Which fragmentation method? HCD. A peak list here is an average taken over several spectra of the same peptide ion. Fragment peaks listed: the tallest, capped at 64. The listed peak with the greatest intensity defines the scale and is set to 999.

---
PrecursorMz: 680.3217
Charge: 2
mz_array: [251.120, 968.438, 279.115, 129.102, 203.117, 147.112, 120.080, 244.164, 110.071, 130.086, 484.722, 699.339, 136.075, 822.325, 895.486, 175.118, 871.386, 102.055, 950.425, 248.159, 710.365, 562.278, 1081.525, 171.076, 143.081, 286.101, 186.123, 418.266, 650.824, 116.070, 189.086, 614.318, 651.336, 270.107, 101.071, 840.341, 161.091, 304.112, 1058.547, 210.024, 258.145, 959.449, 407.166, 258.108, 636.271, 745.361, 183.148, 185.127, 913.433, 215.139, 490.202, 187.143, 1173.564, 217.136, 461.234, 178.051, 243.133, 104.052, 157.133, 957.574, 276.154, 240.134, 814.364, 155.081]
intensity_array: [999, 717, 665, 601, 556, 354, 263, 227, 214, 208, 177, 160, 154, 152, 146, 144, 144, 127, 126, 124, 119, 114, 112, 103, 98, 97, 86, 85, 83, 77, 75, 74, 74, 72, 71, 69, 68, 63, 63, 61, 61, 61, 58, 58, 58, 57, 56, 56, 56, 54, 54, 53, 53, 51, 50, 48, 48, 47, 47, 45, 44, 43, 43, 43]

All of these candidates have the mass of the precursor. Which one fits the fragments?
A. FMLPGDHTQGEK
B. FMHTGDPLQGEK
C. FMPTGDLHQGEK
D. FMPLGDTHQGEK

A

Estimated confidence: 0.99
Explained peaks: 147.11 -> y1, 276.15 -> y2, 461.23 -> y4, 562.28 -> y5, 699.34 -> y6, 814.36 -> y7, 871.39 -> y8, 968.44 -> y9, 484.72 -> y9(2+), 1081.53 -> y10, 279.12 -> b2, 129.10 -> y1-H2O, 130.09 -> y1-NH3, 258.15 -> y2-H2O, 950.43 -> y9-H2O, 251.12 -> a2, 155.08 -> internal-PG, 270.11 -> internal-PGD, 407.17 -> internal-PGDH, 636.27 -> internal-PGDHTQ, 101.07 -> immonium Q, 102.06 -> immonium E, 104.05 -> immonium M, 110.07 -> immonium H, 120.08 -> immonium F